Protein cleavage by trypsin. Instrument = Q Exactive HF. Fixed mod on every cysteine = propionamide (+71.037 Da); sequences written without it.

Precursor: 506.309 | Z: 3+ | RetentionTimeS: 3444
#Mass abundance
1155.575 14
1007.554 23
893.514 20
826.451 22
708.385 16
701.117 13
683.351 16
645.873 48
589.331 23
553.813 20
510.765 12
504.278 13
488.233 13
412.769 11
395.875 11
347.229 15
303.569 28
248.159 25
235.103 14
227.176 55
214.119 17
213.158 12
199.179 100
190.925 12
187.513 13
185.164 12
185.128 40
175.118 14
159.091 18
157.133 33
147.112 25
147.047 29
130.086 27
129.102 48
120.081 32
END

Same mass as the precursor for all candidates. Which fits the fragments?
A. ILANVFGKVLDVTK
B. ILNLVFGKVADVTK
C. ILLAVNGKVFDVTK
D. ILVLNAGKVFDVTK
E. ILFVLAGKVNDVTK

Choice C, ILLAVNGKVFDVTK. Matched b and y ions stand at 5 for A, 5 for B, 11 for C, 7 for D and 5 for E.

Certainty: firm, 99%
Fragment assignments: 120.081 F immonium, 129.102 y_1-H2O, 130.086 y_1-NH3, 147.112 y_1, 157.133 LA-CO internal, 185.128 LA internal, 199.179 a_2, 214.119 VN internal, 227.176 b_2, 248.159 y_2, 347.229 y_3, 504.278 y_9++, 553.813 y_10++, 589.331 y_11++, 645.873 y_12++, 708.385 y_6, 893.514 y_8, 1007.554 y_9